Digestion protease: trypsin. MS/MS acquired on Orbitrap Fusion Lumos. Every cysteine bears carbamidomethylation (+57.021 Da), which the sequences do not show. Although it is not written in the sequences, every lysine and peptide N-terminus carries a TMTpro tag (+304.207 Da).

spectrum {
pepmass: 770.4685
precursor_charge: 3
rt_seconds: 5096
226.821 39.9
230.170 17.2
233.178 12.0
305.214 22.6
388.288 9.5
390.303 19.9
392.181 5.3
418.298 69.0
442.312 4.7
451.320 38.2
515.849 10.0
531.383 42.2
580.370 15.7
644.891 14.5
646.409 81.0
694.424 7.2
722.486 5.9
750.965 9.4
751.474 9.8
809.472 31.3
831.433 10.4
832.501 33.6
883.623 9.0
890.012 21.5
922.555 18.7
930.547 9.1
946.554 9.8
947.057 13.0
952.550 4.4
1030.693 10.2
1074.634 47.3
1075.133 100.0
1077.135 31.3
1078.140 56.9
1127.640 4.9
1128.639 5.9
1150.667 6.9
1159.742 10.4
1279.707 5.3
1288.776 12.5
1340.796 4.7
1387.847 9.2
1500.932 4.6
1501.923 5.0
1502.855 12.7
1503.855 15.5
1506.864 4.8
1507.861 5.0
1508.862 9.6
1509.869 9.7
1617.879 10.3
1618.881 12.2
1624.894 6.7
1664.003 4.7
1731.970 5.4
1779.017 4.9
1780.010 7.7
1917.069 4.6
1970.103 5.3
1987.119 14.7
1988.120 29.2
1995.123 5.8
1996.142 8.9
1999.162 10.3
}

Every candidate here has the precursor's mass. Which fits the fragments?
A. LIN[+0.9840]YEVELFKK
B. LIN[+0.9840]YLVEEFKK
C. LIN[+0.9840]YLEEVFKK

Final answer: B, LIN[+0.9840]YLVEEFKK. For the b and y ions, the match counts are 17 for A, 25 for B and 20 for C.

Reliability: very high
Matched peaks:
646.409 → b3
418.298 → b1
531.383 → b2
451.320 → y1
832.501 → y8^2+
809.472 → b4
305.214 → cleaved tag
890.012 → y9^2+
390.303 → a1
922.555 → b5
580.370 → y4^2+
644.891 → y5^2+
947.057 → y10^2+ 13C
1288.776 → y5
1159.742 → y4
1030.693 → y3
515.849 → y3^2+
946.554 → y10^2+
750.965 → y7^2+
1387.847 → y6
883.623 → y2
1780.010 → y9 13C
694.424 → y6^2+
1150.667 → b7
392.181 → internal IN[+0.9840]Y
1279.707 → b8
1501.923 → y7 13C
1779.017 → y9
1664.003 → y8
442.312 → y2^2+
1500.932 → y7